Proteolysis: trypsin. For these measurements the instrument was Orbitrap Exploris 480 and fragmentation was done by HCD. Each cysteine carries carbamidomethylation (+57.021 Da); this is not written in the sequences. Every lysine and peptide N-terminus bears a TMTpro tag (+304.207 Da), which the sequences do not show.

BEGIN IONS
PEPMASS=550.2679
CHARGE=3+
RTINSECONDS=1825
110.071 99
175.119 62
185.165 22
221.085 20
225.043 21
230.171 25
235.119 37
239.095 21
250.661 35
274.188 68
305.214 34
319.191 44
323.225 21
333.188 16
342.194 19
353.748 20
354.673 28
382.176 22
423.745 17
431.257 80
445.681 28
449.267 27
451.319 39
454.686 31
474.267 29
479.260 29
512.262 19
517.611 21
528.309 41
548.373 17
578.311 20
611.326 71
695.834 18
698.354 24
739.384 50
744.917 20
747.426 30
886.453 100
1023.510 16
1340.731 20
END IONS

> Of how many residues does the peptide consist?
11 residues.

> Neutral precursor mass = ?
Take the m/z, subtract 1.00728, multiply what remains by 3, and you get 1647.782 Da.

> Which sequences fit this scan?
GS[Phospho]PHFQHAEVR
How sure: confident

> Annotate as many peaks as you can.
886.453 [y7] | 110.071 [Imm-H] | 431.257 [b2-H3PO4] | 611.326 [y5] | 274.188 [y2] | 175.119 [y1] | 739.384 [y6] | 528.309 [b3-H3PO4] | 235.119 [int PH] | 305.214 [cleaved tag] | 474.267 [y4] | 382.176 [b4(2+)] | 517.611 [parent-H3PO4(3+)] | 512.262 [y8(2+)] | 1023.510 [y8] | 333.188 [b4-H3PO4(2+)]

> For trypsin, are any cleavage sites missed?
No site was missed.

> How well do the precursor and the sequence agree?
The error is -1.5 ppm relative to the theoretical m/z of 550.2687.

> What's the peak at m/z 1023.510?
That peak, m/z 1023.510, is y8: the last 8 residues (HFQHAEVR), charge 1+.